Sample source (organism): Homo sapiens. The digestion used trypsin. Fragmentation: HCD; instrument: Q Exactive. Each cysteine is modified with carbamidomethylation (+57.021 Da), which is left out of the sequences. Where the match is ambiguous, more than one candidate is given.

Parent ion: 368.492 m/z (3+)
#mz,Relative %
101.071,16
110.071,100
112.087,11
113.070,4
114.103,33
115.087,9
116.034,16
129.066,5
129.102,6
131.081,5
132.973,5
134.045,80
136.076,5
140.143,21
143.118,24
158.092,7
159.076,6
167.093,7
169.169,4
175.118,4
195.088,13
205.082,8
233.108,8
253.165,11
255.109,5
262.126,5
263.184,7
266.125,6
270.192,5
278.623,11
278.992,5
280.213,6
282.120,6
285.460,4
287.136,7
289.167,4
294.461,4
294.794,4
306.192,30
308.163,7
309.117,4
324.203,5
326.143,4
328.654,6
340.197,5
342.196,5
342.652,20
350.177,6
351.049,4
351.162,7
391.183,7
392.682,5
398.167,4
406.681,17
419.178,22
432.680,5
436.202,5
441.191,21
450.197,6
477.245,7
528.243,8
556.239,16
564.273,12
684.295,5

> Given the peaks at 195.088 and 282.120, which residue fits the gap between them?
The spacing of 87.032 matches serine (S), whose residue mass is 87.032.

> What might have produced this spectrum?
HGSHHQQSAD
ID confidence: very strong, 99%
Lower-ranked matches: none

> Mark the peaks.
101.071 (imm. Q), 110.071 (imm. H), 116.034 (y1-H2O), 131.081 (int(SA-CO)), 134.045 (y1), 159.076 (int(SA)), 167.093 (a2), 195.088 (b2), 205.082 (y2), 266.125 (int(HQ)), 278.623 (b5++), 282.120 (b3), 287.136 (int(QSA)), 342.652 (b6++), 391.183 (a4), 398.167 (b7-NH3++), 406.681 (b7++), 419.178 (b4), 441.191 (b8-H2O++), 450.197 (b8++), 528.243 (a5), 556.239 (b5), 684.295 (b6)

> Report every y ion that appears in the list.
y1 and y2.

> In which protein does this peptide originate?
Filaggrin (FLG, P20930), residues 2330 to 2339.